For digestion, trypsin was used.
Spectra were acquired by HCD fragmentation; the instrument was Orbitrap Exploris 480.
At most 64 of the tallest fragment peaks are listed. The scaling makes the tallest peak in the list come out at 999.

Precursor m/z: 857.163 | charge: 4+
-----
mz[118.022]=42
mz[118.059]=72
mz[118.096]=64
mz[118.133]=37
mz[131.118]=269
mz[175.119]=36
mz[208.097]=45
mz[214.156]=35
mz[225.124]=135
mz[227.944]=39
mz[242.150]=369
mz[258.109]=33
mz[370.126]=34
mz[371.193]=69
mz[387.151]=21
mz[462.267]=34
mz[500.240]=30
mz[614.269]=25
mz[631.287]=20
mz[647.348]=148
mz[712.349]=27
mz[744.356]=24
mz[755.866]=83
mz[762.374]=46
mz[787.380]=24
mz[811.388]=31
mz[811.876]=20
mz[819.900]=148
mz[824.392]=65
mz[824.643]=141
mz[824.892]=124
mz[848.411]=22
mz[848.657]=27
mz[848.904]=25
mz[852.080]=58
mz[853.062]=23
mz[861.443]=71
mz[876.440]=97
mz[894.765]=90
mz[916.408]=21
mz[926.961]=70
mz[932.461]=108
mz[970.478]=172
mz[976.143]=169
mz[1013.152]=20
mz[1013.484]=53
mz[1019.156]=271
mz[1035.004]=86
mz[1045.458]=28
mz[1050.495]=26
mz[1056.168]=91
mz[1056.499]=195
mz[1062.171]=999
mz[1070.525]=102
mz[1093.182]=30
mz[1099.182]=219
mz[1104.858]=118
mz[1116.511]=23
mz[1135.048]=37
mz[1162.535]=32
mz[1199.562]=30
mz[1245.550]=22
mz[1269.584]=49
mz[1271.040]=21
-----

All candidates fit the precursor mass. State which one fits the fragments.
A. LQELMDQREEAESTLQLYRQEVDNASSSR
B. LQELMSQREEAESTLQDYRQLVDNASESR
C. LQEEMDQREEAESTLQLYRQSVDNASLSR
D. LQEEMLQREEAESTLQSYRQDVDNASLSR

D

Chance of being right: 0.99
Ions assigned:
y27^3 1062.171
b2 242.150
y26^3 1019.156
y17^2 970.478
y25^3 976.143
y6 647.348
y14^2 819.900
b2-NH3 225.124
y28^3 1104.858
y24^3 932.461
y19^2 1070.525
y15^2 876.440
y23^3 894.765
y18^2 1035.004
y13^2 755.866
y8 861.443
y16^2 926.961
b3 371.193
y22^3 852.080
b10-NH3 1269.584
y7 762.374
y20^2 1135.048
y1 175.119
a2 214.156
y4 462.267
internal-QE 258.109
y14-NH3^2 811.388
b4 500.240
y21^2 1199.562
y12^2 712.349
b6 744.356
internal-QEE 387.151
b5 631.287